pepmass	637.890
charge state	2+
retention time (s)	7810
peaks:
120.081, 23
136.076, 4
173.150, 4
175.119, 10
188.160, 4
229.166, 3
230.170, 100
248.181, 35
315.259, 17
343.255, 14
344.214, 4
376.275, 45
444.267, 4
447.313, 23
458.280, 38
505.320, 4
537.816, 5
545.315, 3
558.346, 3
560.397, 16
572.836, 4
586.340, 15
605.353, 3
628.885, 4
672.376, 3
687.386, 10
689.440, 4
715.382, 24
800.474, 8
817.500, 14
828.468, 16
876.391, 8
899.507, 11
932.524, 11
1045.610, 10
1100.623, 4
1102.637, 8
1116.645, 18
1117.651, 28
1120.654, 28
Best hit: (tmt)-LDQELAK(tmt) - 99%
Modified residues: a TMT 6/10/11-plex tag on the N-terminus and a TMT 6/10/11-plex tag on K7 | Elemental formula: C51[13C]8H101N11[15N]2O17 | Share of listed intensity explained: 63% | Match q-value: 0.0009 | Protein match: Inhibitor of growth protein 3 (ING3, Q9NXR8) | Protein positions: 97-103 | Organism: Homo sapiens | Order not fixed by the main ion series: none
Assignments: 230.17 -> whole tag | 315.26 -> a1 | 343.26 -> b1 | 376.28 -> y1 | 447.31 -> y2 | 458.28 -> b2 | 558.35 -> a3 | 560.40 -> y3 | 586.34 -> b3 | 628.89 -> parent-H2O^2 | 687.39 -> a4 | 689.44 -> y4 | 715.38 -> b4 | 800.47 -> y5-NH3 | 817.50 -> y5 | 828.47 -> b5 | 899.51 -> b6 | 932.52 -> y6

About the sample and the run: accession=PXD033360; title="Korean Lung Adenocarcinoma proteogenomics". Source organism: Homo sapiens. Experimental condition: material: lung tissue; clinical group: never-smoker lung adenocarcinoma without EGFR or ALK alteration; extract: tryptic peptides, high-pH reversed-phase fraction, global proteome; fraction: 14. Enzyme: trypsin. Data were collected with HCD fragmentation on Q Exactive.